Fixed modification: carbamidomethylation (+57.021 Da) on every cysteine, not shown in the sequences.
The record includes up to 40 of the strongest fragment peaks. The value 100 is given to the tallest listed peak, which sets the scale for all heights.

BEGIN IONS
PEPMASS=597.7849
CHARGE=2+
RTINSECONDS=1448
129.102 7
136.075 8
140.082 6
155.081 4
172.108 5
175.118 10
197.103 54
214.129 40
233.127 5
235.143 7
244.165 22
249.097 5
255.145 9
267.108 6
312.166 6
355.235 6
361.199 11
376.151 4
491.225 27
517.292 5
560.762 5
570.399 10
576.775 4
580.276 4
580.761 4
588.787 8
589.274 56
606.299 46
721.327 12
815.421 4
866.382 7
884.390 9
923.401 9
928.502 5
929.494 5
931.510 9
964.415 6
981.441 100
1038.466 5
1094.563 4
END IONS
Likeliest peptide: GRPYDYNGPR, probability 99%
Molecular formula: C52H75N17O16 | Calculated monoisotopic mass: 1193.5578 Da | Backbone bonds with an ion: 7 of 9 | From protein: Protein disulfide-isomerase A4 (PDIA4, P13667) | Residues: 261-270
Interpreted peaks: 136.08 [imm Y] | 155.08 [internal GP] | 175.12 [y1+] | 197.10 [b2-NH3+] | 214.13 [b2+] | 255.15 [y2-NH3+] | 312.17 [y3-NH3+] | 376.15 [internal PYD] | 491.23 [y8++] | 560.76 [y9-NH3++] | 588.79 [parent-H2O++] | 589.27 [b5+] | 606.30 [y5+] | 721.33 [y6+] | 866.38 [b7+] | 884.39 [y7+] | 923.40 [b8+] | 964.42 [y8-NH3+] | 981.44 [y8+]

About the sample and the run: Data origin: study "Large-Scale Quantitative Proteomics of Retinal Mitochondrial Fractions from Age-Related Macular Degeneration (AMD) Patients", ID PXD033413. Sample: Homo sapiens. Sample conditions: material: retinal pigment epithelium, organelle-enriched fraction; clinical group: early AMD (Minnesota Grading System stage 2). Digested with trypsin. Instrument used: Orbitrap Fusion Lumos.